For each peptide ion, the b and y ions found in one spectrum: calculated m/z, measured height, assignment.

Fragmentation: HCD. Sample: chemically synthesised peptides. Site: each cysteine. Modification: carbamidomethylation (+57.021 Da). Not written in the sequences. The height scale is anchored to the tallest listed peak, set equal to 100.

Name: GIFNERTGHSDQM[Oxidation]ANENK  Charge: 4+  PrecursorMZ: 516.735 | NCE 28
147.113 = 2 y1
171.113 = 7 b2
261.156 = 6 y2
390.198 = 2 y3
497.221 = 1 b13+++
504.241 = 5 y4
544.906 = 1 y14+++
575.278 = 5 y5
582.920 = 5 y15+++
607.781 = 2 b11++
631.943 = 100 y16+++
671.810 = 5 b12++
722.314 = 2 y6
745.328 = 2 b13++
816.855 = 1 y14++
850.372 = 1 y7
873.877 = 1 y15++
1052.431 = 2 y9

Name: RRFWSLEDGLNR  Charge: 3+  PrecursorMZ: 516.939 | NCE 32
157.108 = 9 b2++
175.119 = 57 y1
289.162 = 9 y2
367.198 = 9 b5++
402.246 = 9 y3
423.740 = 6 b6++
459.267 = 93 y4
460.278 = 21 b3
488.262 = 24 b7++
545.775 = 100 b8++
574.286 = 97 b9++
574.294 = 97 y5
630.828 = 18 b10++
687.849 = 26 b11++
696.855 = 16 y11++
703.337 = 54 y6
816.421 = 18 y7
903.453 = 14 y8
1089.532 = 5 y9
1236.601 = 4 y10

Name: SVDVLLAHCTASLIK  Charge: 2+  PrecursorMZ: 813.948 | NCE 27
147.113 = 27 y1
187.108 = 12 b2
260.197 = 21 y2
302.135 = 44 b3
373.281 = 6 y3
401.203 = 49 b4
460.313 = 11 y4
465.247 = 6 y8++
500.766 = 5 y9++
514.287 = 37 b5
531.350 = 7 y5
548.776 = 2 b10++
557.308 = 19 y10++
584.295 = 4 b11++
613.850 = 26 y11++
627.371 = 11 b6
627.811 = 10 b12++
632.398 = 7 y6
663.384 = 46 y12++
684.353 = 3 b13++
698.408 = 12 b7
720.898 = 41 y13++
770.432 = 4 y14++
792.428 = 33 y7
835.467 = 15 b8
929.487 = 76 y8
995.498 = 8 b9
1000.524 = 100 y9
1096.546 = 4 b10
1113.609 = 74 y10
1167.583 = 10 b11
1226.693 = 39 y11
1254.615 = 16 b12
1325.761 = 4 y12
1367.699 = 22 b13
1440.788 = 10 y13
1480.783 = 28 b14

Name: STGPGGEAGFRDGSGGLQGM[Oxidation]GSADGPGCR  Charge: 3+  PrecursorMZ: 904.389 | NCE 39
168.078 = 1 y2++
175.119 = 8 y1
189.087 = 2 b2
245.116 = 1 y4++
246.108 = 1 b3
335.150 = 2 y2
343.161 = 1 b4
392.171 = 2 y3
400.183 = 1 b5
489.224 = 9 y4
546.245 = 100 y5
586.247 = 1 b7
661.272 = 9 y6
714.305 = 1 b9
732.309 = 8 y7
819.341 = 5 y8
876.363 = 16 y9
1027.942 = 1 y21++
1063.461 = 1 y22++
1080.420 = 3 y11
1132.502 = 1 b12
1208.478 = 1 y12
1390.598 = 1 b16
1503.682 = 1 b17

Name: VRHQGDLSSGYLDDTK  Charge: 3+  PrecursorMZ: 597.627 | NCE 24
147.113 = 6 y1
248.160 = 57 y2
256.177 = 6 b2
261.151 = 12 b4++
289.662 = 6 b5++
347.175 = 96 b6++
363.187 = 10 y3
377.685 = 5 y6++
393.236 = 13 b3
403.717 = 100 b7++
447.233 = 76 b8++
449.711 = 13 y8++
478.214 = 16 y4
490.749 = 33 b9++
493.227 = 11 y9++
519.260 = 30 b10++
549.769 = 5 y10++
591.298 = 36 y5
600.791 = 26 b11++
657.333 = 11 b12++
693.343 = 28 b6
699.823 = 5 y13++
714.847 = 13 b13++
754.362 = 24 y6
768.352 = 4 y14++
772.360 = 75 b14++
806.427 = 21 b7
811.383 = 65 y7
822.884 = 5 b15++
893.459 = 13 b8
898.415 = 79 y8
980.491 = 2 b9
985.447 = 69 y9
1037.512 = 8 b10
1098.531 = 16 y10
1213.558 = 2 y11
1270.580 = 6 y12

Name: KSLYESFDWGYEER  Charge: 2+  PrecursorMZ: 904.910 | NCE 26
175.119 = 16 y1
216.134 = 14 b2
304.162 = 29 y2
329.218 = 12 b3
433.204 = 11 y3
492.282 = 20 b4
596.267 = 7 y4
621.324 = 31 b5
653.289 = 27 y5
708.356 = 13 b6
797.346 = 2 y12++
839.368 = 100 y6
840.862 = 2 y13++
855.425 = 15 b7
954.395 = 34 y7
970.452 = 59 b8
1101.464 = 27 y8
1156.531 = 10 b9
1188.496 = 70 y9
1213.552 = 2 b10
1317.538 = 45 y10
1376.616 = 2 b11
1480.602 = 33 y11
1505.658 = 7 b12
1593.686 = 12 y12
1634.701 = 1 b13
1680.718 = 18 y13

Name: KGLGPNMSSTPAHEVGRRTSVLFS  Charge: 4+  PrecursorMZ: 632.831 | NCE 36
106.050 = 9 y1
186.124 = 2 b2
253.118 = 6 y2
284.166 = 4 b6++
299.208 = 3 b3
349.686 = 2 b7++
356.229 = 10 b4
393.202 = 2 b8++
453.282 = 3 b5
463.253 = 2 y12+++
519.283 = 7 y14+++
561.325 = 4 y10++
567.325 = 44 b6
625.846 = 4 y11++
694.376 = 12 y12++
698.365 = 14 b7
721.708 = 2 b21+++
729.894 = 11 y13++
759.402 = 3 b22+++
778.421 = 100 y14++
785.397 = 5 b8
808.425 = 2 b23+++
809.452 = 2 y7
828.944 = 13 y15++
872.460 = 32 y16++
915.977 = 23 y17++
973.477 = 2 b10
981.497 = 4 y18++
1038.518 = 3 y19++
1121.643 = 1 y10